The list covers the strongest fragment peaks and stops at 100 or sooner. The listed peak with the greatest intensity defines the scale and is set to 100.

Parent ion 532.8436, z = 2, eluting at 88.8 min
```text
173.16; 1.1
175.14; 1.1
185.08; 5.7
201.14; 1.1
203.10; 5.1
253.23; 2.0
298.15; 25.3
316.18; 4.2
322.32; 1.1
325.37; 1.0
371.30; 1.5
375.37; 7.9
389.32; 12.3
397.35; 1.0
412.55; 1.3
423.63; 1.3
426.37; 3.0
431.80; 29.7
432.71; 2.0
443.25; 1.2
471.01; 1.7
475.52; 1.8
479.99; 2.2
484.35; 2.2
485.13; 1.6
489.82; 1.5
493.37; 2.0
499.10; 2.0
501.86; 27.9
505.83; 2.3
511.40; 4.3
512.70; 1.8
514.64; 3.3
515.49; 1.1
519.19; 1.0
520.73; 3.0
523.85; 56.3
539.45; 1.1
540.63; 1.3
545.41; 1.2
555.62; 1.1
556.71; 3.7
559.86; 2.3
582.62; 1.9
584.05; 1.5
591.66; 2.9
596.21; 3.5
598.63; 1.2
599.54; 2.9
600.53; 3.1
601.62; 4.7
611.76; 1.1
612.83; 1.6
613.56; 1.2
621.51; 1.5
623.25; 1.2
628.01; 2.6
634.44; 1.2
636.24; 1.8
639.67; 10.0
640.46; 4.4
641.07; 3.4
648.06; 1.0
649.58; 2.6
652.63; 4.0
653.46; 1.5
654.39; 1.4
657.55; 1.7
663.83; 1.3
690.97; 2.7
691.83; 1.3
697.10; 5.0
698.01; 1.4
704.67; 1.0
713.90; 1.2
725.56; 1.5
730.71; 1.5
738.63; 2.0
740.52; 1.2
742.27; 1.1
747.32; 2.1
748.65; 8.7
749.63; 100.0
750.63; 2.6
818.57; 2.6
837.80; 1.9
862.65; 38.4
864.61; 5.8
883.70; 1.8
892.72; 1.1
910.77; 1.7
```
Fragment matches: {"y7": 749.63, "precursor-18^2": 523.85, "y8": 862.65, "y8^2": 431.80, "b3-18": 298.15, "b6": 639.67, "y7^2": 375.37, "b2-18": 185.08, "b2": 203.10, "b3": 316.18, "y6": 652.63, "y4": 426.37, "y7 isotope": 750.63, "y6 isotope": 653.46}
Leading candidate: TTLPILTGIK(+8.01)
Conf.: secure, 99%
Next best: -
PTMs: a heavy SILAC label on K10; Elemental formula: C43[13C]6H89N9[15N]2O14; Monoisotopic mass: 1063.6732 Da; Error: -0.6 ppm; Backbone bonds with an ion: 4 of 9; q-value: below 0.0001; Measured neutral mass: 1063.673 Da

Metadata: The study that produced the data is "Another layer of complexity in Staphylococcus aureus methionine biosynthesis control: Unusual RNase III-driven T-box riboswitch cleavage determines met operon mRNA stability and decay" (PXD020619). Sample origin: Staphylococcus aureus subsp. aureus str. Newman. Proteins were cut into peptides with trypsin. MS2 fragmentation method: CID. Fragment masses are of low resolution, good to about 0.5 m/z.